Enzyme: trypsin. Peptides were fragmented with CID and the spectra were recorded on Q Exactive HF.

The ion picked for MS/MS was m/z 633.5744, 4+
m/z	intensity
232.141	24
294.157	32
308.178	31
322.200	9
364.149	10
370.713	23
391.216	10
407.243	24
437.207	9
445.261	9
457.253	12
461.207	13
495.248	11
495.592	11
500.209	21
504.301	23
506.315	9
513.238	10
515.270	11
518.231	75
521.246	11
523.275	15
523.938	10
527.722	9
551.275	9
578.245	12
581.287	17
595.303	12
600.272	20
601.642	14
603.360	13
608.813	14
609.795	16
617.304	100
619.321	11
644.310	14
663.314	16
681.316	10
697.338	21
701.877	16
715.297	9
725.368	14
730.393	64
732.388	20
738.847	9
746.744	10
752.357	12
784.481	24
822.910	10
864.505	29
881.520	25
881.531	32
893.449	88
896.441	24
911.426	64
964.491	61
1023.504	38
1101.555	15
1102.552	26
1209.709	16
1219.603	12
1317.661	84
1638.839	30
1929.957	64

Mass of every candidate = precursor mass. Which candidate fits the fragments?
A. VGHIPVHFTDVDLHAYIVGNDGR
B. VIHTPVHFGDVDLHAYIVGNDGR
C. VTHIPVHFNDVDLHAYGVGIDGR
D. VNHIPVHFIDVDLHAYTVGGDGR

Candidate A.

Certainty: very strong, 99%
Assignments: 232.141 (y2+) | 294.157 (b3+) | 364.149 (internal FTD) | 370.713 (b7++) | 407.243 (b4+) | 461.207 (y4+) | 504.301 (b5+) | 518.231 (y5+) | 523.275 (b14+++) | 551.275 (y10++) | 600.272 (y6-NH3+) | 603.360 (b6+) | 608.813 (y22++++) | 617.304 (y6+) | 697.338 (internal PVHFTD) | 730.393 (y7+) | 822.910 (y15++) | 893.449 (y8+) | 896.441 (y16++) | 964.491 (y9+) | 1101.555 (y10+) | 1317.661 (b12+) | 1638.839 (b15+)